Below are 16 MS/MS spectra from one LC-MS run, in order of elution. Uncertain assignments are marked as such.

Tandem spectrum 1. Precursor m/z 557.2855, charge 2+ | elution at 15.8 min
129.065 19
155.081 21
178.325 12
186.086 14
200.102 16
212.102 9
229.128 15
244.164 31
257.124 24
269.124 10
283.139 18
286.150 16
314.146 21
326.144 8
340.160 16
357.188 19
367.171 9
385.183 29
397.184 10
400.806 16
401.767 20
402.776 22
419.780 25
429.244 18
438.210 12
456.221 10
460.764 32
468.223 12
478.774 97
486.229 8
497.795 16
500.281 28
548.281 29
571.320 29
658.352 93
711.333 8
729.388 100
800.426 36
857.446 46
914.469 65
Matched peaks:
244.164 y2
429.244 y5
500.281 y6
571.320 y7
658.352 y8
729.388 y9
800.426 y10
857.446 y11
914.469 y12
129.065 b2
200.102 b3
257.124 b4
314.146 b5
385.183 b6
456.221 b7
367.171 b6-H2O
438.210 b7-H2O
229.128 a4
286.150 a5
357.188 a6
548.281 parent-H2O^2+
186.086 int(GAG)
283.139 int(GGAP)
Top hit: AGAGGAASAAGGAPK 0.99
Mods: none
Molecular formula: C45H76N16O17
Theoretical neutral mass: 1112.5574 Da
Mass error: -0.9 ppm
Backbone bonds with an ion: 10 of 14
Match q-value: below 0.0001
Precursor neutral mass: 1112.556 Da
Specificity: one end was not made by the enzyme

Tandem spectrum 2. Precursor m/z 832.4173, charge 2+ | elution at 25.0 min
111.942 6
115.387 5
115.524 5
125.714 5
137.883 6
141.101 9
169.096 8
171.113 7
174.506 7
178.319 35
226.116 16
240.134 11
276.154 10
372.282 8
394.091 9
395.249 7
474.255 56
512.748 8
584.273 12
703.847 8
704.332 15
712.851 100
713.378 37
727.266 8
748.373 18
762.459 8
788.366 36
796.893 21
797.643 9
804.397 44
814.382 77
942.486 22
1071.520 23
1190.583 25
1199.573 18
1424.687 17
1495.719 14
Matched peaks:
276.154 y2
474.255 y4
713.378 y7
942.486 y10
1071.520 y11
1199.573 y12
1424.687 y14
712.851 y14^2+
1495.719 y15
748.373 y15^2+
796.893 y16^2+
169.096 b2
240.134 b3
1190.583 b13
703.847 y14-H2O^2+
788.366 y16-NH3^2+
704.332 b7-H2O
141.101 a2
226.116 int(PQ)
Top hit: APAPQQEGTAPAAPTEK 0.99
Mods: none
Molecular formula: C71H114N20O26
Theoretical neutral mass: 1662.8213 Da
Mass error: -0.8 ppm
Backbone bonds with an ion: 9 of 16
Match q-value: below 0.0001
Precursor neutral mass: 1662.820 Da
Specificity: one end was not made by the enzyme

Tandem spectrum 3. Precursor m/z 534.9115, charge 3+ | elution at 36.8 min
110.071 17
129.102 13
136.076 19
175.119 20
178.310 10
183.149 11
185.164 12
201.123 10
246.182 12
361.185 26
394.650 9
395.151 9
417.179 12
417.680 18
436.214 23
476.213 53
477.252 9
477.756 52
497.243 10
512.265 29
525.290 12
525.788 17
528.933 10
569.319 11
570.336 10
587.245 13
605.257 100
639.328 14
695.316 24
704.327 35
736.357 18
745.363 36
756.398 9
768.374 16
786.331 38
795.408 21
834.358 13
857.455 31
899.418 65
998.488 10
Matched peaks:
175.119 y1
361.185 y3
476.213 y4
605.257 y5
704.327 y6
736.357 y13^2+
786.331 b7
899.418 b8
998.488 b9
587.245 y5-H2O
639.328 int(PHGAYL)
110.071 immonium H
136.076 immonium Y
Top hit: MEPHGAYLVEN[Deamidated]GER 0.99
Mods: deamidation on N11
Molecular formula: C68H103N19O24S
Theoretical neutral mass: 1601.7144 Da
Mass error: -1.1 ppm
Backbone bonds with an ion: 7 of 13
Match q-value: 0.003
Precursor neutral mass: 1601.713 Da

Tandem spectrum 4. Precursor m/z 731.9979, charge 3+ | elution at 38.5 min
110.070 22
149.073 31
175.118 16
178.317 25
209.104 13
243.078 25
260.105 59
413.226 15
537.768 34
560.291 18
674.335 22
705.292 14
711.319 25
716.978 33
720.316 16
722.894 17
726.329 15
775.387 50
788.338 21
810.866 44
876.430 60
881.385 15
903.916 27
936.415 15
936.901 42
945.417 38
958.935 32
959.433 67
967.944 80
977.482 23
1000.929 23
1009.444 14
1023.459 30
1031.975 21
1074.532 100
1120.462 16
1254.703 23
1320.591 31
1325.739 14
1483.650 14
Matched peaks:
175.118 y1
413.226 y3
560.291 y4
674.335 y5
775.387 y6
876.430 y7
977.482 y8
1074.532 y9
537.768 y9^2+
260.105 b2
1009.444 b16^2+
243.078 b2-NH3
881.385 b14-H2O^2+
1000.929 b16-NH3^2+
110.070 immonium H
Top hit: MQQSVH[Oxidation]YC[Nethylmaleimide]PTTTNFHTR selected as M+2 0.95
Mods: oxidation on H6 and N-ethylmaleimide on C8
Molecular formula: C93H138N28O30S2
Theoretical neutral mass: 2190.9575 Da
Backbone bonds with an ion: 9 of 16
Precursor neutral mass: 2192.972 Da (M+2 peak)

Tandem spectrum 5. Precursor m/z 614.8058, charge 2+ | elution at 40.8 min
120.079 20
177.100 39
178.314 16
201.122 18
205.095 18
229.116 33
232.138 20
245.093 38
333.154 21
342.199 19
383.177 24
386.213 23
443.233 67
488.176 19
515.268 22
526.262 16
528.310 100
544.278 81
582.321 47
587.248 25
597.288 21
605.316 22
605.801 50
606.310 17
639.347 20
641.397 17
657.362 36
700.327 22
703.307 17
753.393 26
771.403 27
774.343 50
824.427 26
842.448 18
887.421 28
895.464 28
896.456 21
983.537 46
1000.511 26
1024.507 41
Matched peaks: -
Top hit: unknown
Precursor neutral mass: 1227.597 Da

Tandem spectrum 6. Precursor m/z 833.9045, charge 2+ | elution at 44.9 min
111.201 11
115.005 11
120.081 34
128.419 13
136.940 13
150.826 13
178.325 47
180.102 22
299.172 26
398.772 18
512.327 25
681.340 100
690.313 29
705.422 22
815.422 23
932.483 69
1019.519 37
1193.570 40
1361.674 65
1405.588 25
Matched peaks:
932.483 y10
1019.519 y11
1193.570 y13
1361.674 y15
681.340 y15^2+
120.081 immonium F
Top hit: SAFPASSSPLSSGSSAAR 0.60
Precursor neutral mass: 1665.794 Da

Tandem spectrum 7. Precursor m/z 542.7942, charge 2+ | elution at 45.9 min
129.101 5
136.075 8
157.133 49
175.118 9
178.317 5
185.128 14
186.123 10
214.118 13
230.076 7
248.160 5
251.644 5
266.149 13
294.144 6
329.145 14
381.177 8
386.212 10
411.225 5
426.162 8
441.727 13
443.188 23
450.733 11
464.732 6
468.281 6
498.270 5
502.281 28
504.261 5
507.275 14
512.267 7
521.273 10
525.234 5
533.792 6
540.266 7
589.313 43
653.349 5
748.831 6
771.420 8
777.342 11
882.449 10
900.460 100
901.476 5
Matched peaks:
175.118 y1
502.281 y4
589.313 y5
771.420 y7
386.212 y7^2+
900.460 y8
450.733 y8^2+
507.275 y9^2+
185.128 b2
882.449 y8-H2O
441.727 y8-H2O^2+
498.270 y9-H2O^2+
157.133 a2
533.792 parent-H2O^2+
Top hit: ALET[Dehydrated]VSPMVR 0.85
Mods: dehydration on T4
Molecular formula: C47H81N13O14S
Theoretical neutral mass: 1083.5747 Da
Mass error: -0.8 ppm
Backbone bonds with an ion: 6 of 9
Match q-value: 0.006
Precursor neutral mass: 1083.574 Da

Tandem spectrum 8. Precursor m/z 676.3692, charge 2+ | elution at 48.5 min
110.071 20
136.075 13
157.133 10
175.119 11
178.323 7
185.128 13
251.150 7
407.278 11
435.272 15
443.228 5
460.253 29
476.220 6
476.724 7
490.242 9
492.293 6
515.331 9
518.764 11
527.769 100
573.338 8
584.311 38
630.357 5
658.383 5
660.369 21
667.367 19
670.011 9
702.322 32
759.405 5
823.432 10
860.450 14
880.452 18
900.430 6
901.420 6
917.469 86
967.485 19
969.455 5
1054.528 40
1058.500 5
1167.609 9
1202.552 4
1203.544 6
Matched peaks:
175.119 y1
515.331 y4
630.357 y5
759.405 y6
860.450 y7
917.469 y8
1054.528 y9
527.769 y9^2+
1167.609 y10
584.311 y10^2+
185.128 b2
435.272 b4
492.293 b5
518.764 y9-H2O^2+
157.133 a2
407.278 a4
667.367 parent-H2O^2+
251.150 int(IH)
110.071 immonium H
Top hit: AIIHGTEDNLIR 0.99
Mods: none
Molecular formula: C58H98N18O19
Theoretical neutral mass: 1350.7256 Da
Mass error: -1.3 ppm
Backbone bonds with an ion: 8 of 11
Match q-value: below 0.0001
Precursor neutral mass: 1350.724 Da
Specificity: one end was not made by the enzyme

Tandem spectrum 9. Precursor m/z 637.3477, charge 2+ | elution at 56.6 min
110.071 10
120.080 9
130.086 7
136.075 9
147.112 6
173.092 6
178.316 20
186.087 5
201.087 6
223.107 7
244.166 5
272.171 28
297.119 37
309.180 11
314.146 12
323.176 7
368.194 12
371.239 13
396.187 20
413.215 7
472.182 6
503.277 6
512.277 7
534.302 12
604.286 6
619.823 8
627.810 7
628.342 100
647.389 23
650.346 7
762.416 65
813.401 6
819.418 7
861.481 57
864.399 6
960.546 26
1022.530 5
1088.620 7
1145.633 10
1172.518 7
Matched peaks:
272.171 y2
371.239 y3
534.302 y4
647.389 y5
762.416 y6
861.481 y7
960.546 y8
1088.620 y9
1145.633 y10
186.087 b2
314.146 b3
413.215 b4
512.277 b5
297.119 b3-NH3
396.187 b4-NH3
628.342 parent-H2O^2+
136.075 immonium Y
Top hit: QGQVVDLYVPR 0.99
Mods: none
Molecular formula: C57H92N16O17
Theoretical neutral mass: 1272.6826 Da
Mass error: -1.4 ppm
Backbone bonds with an ion: 9 of 10
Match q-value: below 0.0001
Precursor neutral mass: 1272.681 Da
Specificity: one end was not made by the enzyme

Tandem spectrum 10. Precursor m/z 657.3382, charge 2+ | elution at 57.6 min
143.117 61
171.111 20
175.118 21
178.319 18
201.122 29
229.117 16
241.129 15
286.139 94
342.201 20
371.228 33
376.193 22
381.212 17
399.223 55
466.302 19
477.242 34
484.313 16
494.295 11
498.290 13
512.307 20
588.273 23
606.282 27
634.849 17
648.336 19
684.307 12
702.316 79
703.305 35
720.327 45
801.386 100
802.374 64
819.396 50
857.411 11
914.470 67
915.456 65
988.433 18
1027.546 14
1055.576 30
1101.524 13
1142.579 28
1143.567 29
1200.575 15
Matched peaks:
175.118 y1
376.193 y3
477.242 y4
606.282 y5
703.305 y6
802.374 y7
915.456 y8
1143.567 y10
171.111 b2
286.139 b3
399.223 b4
512.307 b5
588.273 y5-H2O
381.212 b4-H2O
494.295 b5-H2O
143.117 a2
371.228 a4
484.313 a5
648.336 parent-H2O^2+
201.122 int(ID-CO)
229.117 int(ID)
342.201 int(IDI)
Top hit: GIDILVN[Ammonia-loss]ETSNR 0.70
Precursor neutral mass: 1312.662 Da

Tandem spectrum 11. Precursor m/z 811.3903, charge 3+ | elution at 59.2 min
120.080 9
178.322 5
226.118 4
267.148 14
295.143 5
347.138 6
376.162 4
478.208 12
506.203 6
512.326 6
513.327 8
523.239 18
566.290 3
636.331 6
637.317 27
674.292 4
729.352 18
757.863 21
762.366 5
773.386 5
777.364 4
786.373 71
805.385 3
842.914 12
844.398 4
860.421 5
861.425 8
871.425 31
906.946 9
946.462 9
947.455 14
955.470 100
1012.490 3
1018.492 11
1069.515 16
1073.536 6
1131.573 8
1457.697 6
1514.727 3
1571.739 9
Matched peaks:
636.331 y6
773.386 y7
860.421 y8
947.455 y9
1018.492 y10
1131.573 y11
566.290 y11^2+
1457.697 y15
729.352 y15^2+
1514.727 y16
757.863 y16^2+
1571.739 y17
786.373 y17^2+
842.914 y18^2+
871.425 y19^2+
906.946 y20^2+
1012.490 y22^2+
1069.515 y24^2+
762.366 y25^3+
295.143 b2
861.425 b9
955.470 b21^2+
777.364 y17-H2O^2+
506.203 b5-NH3
674.292 b7-NH3
844.398 b9-NH3
946.462 b21-H2O^2+
267.148 a2
805.385 parent-H2O^3+
226.118 int(PAG)
376.162 int(FGGN)
120.080 immonium F
Top hit: FFGGNPAGIGGPGGDLASSHLSSSSR 0.99
Mods: none
Molecular formula: C104H158N32O36
Theoretical neutral mass: 2431.1516 Da
Mass error: -1.1 ppm
Backbone bonds with an ion: 16 of 25
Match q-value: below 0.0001
Precursor neutral mass: 2431.149 Da
Specificity: one end was not made by the enzyme

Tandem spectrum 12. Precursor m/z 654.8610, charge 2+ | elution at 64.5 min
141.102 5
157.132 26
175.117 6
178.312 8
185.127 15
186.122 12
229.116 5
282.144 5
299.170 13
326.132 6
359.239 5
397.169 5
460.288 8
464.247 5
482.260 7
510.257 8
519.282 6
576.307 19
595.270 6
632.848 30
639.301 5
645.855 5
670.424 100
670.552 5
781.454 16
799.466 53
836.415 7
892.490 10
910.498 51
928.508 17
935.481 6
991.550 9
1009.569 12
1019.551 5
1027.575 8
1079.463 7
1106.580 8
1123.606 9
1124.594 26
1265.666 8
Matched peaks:
175.117 y1
359.239 y3
460.288 y4
670.424 y6
799.466 y7
928.508 y8
1027.575 y9
1124.594 y10
185.127 b2
282.144 b3
510.257 b5
639.301 b6
781.454 y7-H2O
910.498 y8-H2O
1009.569 y9-H2O
1106.580 y10-H2O
157.132 a2
482.260 a5
645.855 parent-H2O^2+
229.116 int(VE)
326.132 int(N[Ammonia-loss]VE)
Top hit: ALN[Ammonia-loss]VEEPITALR 0.75
Precursor neutral mass: 1307.707 Da

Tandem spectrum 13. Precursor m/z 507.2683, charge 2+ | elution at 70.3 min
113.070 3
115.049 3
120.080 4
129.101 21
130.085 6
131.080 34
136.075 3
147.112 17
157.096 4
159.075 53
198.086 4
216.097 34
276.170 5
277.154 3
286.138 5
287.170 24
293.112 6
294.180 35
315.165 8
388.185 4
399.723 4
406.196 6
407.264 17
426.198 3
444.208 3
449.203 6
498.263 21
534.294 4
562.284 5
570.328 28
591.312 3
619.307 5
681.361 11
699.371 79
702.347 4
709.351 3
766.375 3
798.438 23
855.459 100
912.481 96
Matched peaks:
147.112 y1
294.180 y2
407.264 y3
570.328 y4
699.371 y5
798.438 y6
399.723 y6^2+
855.459 y7
912.481 y8
159.075 b2
216.097 b3
315.165 b4
444.208 b5
129.101 y1-H2O
130.085 y1-NH3
276.170 y2-H2O
277.154 y2-NH3
681.361 y5-H2O
198.086 b3-H2O
426.198 b5-H2O
702.347 b7-H2O
131.080 a2
287.170 a4
498.263 parent-H2O^2+
115.049 int(GG)
157.096 int(GV)
286.138 int(GVE)
293.112 int(EY)
388.185 int(EYL-H2O)
406.196 int(EYL)
449.203 int(GVEY)
120.080 immonium F
136.075 immonium Y
Top hit: TGGVEYLFK 0.99
Mods: none
Molecular formula: C48H72N10O14
Theoretical neutral mass: 1012.5229 Da
Mass error: -0.9 ppm
Backbone bonds with an ion: 8 of 8
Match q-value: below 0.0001
Precursor neutral mass: 1012.522 Da
Specificity: one end was not made by the enzyme

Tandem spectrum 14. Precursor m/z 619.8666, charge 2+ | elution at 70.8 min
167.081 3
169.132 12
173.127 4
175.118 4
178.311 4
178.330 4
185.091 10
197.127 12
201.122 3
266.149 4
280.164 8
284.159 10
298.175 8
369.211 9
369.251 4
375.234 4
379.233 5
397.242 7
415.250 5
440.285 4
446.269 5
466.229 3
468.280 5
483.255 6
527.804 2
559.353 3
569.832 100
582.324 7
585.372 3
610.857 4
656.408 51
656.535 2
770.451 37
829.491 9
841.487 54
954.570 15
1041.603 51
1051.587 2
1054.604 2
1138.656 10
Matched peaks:
175.118 y1
375.234 y3
446.269 y4
559.353 y5
656.408 y6
770.451 y7
841.487 y8
954.570 y9
1041.603 y10
1138.656 y11
569.832 y11^2+
197.127 b2
284.159 b3
397.242 b4
468.280 b5
582.324 b6
266.149 b3-H2O
379.233 b4-H2O
169.132 a2
369.251 a4
440.285 a5
610.857 parent-NH3^2+
167.081 int(PS-H2O)
173.127 int(SI-CO)
185.091 int(PS)
201.122 int(SI)
280.164 int(PSI-H2O)
298.175 int(PSI)
369.211 int(PSIA)
483.255 int(PSIAN)
Top hit: VPSIANPLASIR selected as M+1 0.99
Mods: none
Molecular formula: C55H96N16O16
Theoretical neutral mass: 1236.7190 Da
Backbone bonds with an ion: 10 of 11
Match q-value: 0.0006
Precursor neutral mass: 1237.719 Da (M+1 peak)

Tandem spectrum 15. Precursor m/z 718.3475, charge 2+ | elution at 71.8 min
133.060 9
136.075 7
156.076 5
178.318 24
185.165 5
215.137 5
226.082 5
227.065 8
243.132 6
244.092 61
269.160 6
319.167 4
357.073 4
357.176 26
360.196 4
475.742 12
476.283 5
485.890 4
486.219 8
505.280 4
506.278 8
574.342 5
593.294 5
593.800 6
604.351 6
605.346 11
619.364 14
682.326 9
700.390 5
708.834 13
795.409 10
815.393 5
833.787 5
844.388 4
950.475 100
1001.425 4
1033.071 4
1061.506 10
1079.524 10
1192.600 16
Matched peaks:
156.076 y1
269.160 y2
950.475 y8
475.742 y8^2+
1079.524 y9
1192.600 y10
244.092 b2
357.176 b3
486.219 b4
1061.506 y9-H2O
226.082 b2-H2O
227.065 b2-NH3
215.137 int(LE-CO)
243.132 int(LE)
682.326 int(PGC[Nethylmaleimide]SVL)
Top hit: DQLEPGC[Nethylmaleimide]SVLLH 0.90
Mods: N-ethylmaleimide on C7
Molecular formula: C62H98N16O21S
Theoretical neutral mass: 1434.6813 Da
Mass error: -0.6 ppm
Backbone bonds with an ion: 5 of 11
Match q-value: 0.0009
Precursor neutral mass: 1434.680 Da
Specificity: one end was not made by the enzyme

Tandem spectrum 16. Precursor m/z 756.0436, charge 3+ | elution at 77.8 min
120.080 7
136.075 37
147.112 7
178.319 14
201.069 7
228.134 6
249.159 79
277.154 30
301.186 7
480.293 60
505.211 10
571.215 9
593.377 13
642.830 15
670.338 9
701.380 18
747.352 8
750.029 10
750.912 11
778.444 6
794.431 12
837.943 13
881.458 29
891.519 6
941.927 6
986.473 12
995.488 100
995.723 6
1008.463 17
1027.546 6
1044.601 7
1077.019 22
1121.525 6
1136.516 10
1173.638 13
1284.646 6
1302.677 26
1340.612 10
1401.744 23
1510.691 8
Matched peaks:
147.112 y1
480.293 y4
593.377 y5
1044.601 y9
1173.638 y10
1302.677 y11
1401.744 y12
701.380 y12^2+
750.912 y13^2+
794.431 y14^2+
837.943 y15^2+
881.458 y16^2+
995.488 y17^2+
1077.019 y18^2+
277.154 b2
505.211 b3
986.473 y17-H2O^2+
249.159 a2
228.134 int(LN)
136.075 immonium Y
Top hit: LYC[Nethylmaleimide]SSSVVEEH[Oxidation]LNALPHVK 0.70
Precursor neutral mass: 2265.109 Da

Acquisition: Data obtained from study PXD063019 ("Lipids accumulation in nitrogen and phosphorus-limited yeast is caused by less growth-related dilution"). The study's record names Yarrowia lipolytica and Rhodotorula toruloides. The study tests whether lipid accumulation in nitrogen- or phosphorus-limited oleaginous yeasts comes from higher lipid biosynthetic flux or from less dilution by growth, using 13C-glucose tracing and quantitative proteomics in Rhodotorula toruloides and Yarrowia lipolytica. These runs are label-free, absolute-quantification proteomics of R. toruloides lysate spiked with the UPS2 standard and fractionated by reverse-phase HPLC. Sample conditions: strain: IFO0880; material: cells; method: label-free data-dependent acquisition, Orbitrap Fusion Lumos. enzyme=trypsin. Fragmentation: HCD.